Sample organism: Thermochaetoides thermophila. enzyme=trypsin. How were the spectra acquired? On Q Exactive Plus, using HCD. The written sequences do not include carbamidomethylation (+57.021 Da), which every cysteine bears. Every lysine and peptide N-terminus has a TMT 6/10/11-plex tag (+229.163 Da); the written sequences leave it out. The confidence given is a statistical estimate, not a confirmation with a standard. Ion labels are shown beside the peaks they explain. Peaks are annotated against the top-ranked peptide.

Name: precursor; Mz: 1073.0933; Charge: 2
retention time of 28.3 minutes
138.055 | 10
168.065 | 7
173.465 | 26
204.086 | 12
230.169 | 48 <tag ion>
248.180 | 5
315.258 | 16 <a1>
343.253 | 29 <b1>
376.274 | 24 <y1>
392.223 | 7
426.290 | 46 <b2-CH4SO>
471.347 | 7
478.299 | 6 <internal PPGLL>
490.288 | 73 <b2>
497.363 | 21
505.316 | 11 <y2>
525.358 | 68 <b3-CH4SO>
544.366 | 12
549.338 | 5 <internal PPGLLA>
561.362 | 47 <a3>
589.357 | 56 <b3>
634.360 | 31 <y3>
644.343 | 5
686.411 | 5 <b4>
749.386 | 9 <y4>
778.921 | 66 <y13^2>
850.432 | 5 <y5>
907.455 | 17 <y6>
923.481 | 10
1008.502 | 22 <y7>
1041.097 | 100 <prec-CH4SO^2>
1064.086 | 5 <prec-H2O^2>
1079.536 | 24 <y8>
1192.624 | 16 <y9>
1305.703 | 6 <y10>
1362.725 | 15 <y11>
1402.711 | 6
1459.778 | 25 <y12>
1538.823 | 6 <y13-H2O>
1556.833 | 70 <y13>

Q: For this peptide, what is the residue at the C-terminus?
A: K = lysine.

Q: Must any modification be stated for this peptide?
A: Yes. Modification entry: oxidation on M2.

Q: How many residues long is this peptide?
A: It contains 16 residues.

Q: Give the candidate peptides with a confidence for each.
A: LM(ox)VPPGLLATGTDEEK
Est. probability: 0.99

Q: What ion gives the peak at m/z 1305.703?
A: The peak at m/z 1305.703 is assigned to y10, which represents the last 10 residues (LLATGTDEEK), charge 1+.

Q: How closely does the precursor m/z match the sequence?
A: We calculate m/z 1073.0975, so the error is -3.9 ppm.

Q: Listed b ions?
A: b1, b2, b3 and b4.

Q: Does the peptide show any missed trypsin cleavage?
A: There are none.